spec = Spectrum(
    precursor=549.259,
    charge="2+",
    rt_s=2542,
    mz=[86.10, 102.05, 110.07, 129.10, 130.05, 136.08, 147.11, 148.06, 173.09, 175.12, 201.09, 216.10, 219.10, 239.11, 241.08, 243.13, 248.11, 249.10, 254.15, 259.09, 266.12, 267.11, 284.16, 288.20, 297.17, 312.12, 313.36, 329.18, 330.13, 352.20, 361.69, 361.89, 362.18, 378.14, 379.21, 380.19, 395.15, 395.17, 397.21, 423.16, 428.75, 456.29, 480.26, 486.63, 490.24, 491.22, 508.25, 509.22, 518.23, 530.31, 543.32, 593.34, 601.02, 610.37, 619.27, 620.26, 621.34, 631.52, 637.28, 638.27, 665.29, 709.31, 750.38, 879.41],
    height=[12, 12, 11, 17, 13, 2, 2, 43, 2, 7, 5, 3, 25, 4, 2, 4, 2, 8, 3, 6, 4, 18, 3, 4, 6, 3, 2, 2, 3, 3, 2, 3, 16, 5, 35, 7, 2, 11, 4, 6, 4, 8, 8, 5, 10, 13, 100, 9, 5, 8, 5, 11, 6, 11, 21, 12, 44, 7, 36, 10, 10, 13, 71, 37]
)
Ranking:
#1 IQHELEEAE, possible, 50%
#2 LQHELEEAE, possible, 50%
Measured neutral mass: 1096.503 Da
Identified fragments for the leading candidate: Imm-L/I 86.10 | Imm-E 102.05 | Imm-H 110.07 | y(1)-18 130.05 | y(1) 148.06 | y(2)-18 201.09 | y(2) 219.10 | HE-28 internal 239.11 | EE-18 internal 241.08 | EL internal 243.13 | HE-18 internal 249.10 | EE internal 259.09 | QH internal 266.12 | HE internal 267.11 | y(3)-18 330.13 | b(3)-17 362.18 | b(3) 379.21 | QHE internal 395.17 | a(4) 480.26 | b(4)-18 490.24 | b(4)-17 491.22 | b(4) 508.25 | b(5) 621.34 | b(6) 750.38 | b(7) 879.41

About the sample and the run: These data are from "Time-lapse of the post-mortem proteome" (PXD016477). Sample source (organism): Mus musculus. Recorded for this sample: strain: CBB6F1; material: mandible (dentary); genotype: wild type; treatment: post-mortem at 21 °C; time: 24 h post-mortem. Enzyme used for proteolysis: trypsin. Spectra from Q Exactive.